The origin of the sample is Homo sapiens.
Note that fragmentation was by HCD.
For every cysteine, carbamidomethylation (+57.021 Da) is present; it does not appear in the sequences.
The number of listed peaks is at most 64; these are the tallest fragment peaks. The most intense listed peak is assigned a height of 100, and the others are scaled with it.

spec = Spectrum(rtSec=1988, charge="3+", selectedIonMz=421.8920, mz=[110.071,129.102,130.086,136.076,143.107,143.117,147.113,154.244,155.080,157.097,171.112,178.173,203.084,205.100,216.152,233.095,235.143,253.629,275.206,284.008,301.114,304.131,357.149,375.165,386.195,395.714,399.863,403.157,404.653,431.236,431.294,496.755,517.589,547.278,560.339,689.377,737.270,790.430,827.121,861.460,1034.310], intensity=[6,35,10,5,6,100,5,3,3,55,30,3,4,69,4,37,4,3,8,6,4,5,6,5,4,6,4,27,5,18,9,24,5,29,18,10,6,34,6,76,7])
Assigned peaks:
  147.113 y1+
  275.206 y2+
  431.294 y4+
  216.152 y4++
  560.339 y5+
  689.377 y6+
  790.430 y7+
  395.714 y7++
  861.460 y8+
  431.236 y8++
  496.755 y9++
  547.278 y10++
  171.112 b2+
  129.102 y1-H2O+
  130.086 y1-NH3+
  143.117 a2+
  157.097 GV internal
  203.084 MA internal
  205.100 TM-CO internal
  233.095 TM internal
  304.131 TMA internal
Best match: AVTMATEEGVKK, probability 99%
Modifications: none
Mass error: +0.1 ppm
Intensity explained: 83%
Bond coverage: 9 of 11
Protein match: Glucocorticoid modulatory element-binding protein 1 (GMEB1, Q9Y692)
Position in protein: 236-247
Protein's organism: Homo sapiens
Precursor neutral mass: 1262.654 Da